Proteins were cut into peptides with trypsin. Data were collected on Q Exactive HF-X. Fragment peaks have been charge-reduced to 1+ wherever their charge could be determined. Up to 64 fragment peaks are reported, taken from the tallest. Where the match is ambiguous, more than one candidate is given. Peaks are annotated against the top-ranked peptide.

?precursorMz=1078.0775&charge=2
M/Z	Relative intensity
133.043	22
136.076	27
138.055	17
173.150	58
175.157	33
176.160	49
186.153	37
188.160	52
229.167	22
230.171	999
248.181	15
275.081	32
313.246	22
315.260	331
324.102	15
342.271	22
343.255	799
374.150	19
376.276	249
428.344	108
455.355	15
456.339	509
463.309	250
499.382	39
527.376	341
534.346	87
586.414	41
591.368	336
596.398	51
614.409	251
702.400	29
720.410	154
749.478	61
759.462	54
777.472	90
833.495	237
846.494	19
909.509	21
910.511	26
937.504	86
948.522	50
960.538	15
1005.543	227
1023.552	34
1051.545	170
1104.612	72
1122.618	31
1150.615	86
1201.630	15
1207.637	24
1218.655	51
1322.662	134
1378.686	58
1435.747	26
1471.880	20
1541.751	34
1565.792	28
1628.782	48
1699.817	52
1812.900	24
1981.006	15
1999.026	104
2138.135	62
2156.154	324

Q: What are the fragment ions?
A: 376.276 -> y1 +K[TMT6plex]; 463.309 -> y2 +S; 534.346 -> y3 +A; 591.368 -> y4 +G; 720.410 -> y5 +E; 833.495 -> y6 +I; 948.522 -> y7 +D; 1005.543 -> y8 +G; 1104.612 -> y9 +V; 1218.655 -> y10 +N; 1378.686 -> y11 +C[Carbamidomethyl]; 1541.751 -> y12 +Y; 1628.782 -> y13 +S; 1699.817 -> y14 +A; 1812.900 -> y15 +I; 343.255 -> b1 +[TMT6plex]-L; 456.339 -> b2 +I; 527.376 -> b3 +A; 614.409 -> b4 +S; 777.472 -> b5 +Y; 937.504 -> b6 +C[Carbamidomethyl]; 1051.545 -> b7 +N; 1150.615 -> b8 +V; 1207.637 -> b9 +G; 1322.662 -> b10 +D; 1435.747 -> b11 +I; 702.400 -> y5-H2O; 1201.630 -> y10-NH3; 596.398 -> b4-H2O; 759.462 -> b5-H2O; 315.260 -> a1; 428.344 -> a2; 499.382 -> a3; 586.414 -> a4; 749.478 -> a5; 909.509 -> a6; 1023.552 -> a7; 1122.618 -> a8; 275.081 -> internal-C[Carbamidomethyl]N; 324.102 -> internal-YC[Carbamidomethyl]; 374.150 -> internal-C[Carbamidomethyl]NV; 133.043 -> immonium C(cam); 136.076 -> immonium Y; 230.171 -> intact tag

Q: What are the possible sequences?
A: [TMT6plex]-LIASYC[Carbamidomethyl]NVGDIEGASK[TMT6plex]
Chance of being right: 0.99

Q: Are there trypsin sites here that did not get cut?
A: No, none.

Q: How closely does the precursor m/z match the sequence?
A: Error +0.4 ppm vs. calculated m/z 1078.0771.

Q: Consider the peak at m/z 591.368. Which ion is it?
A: The signal at m/z 591.368 corresponds to y4, namely the last 4 residues (GASK), charge 1+.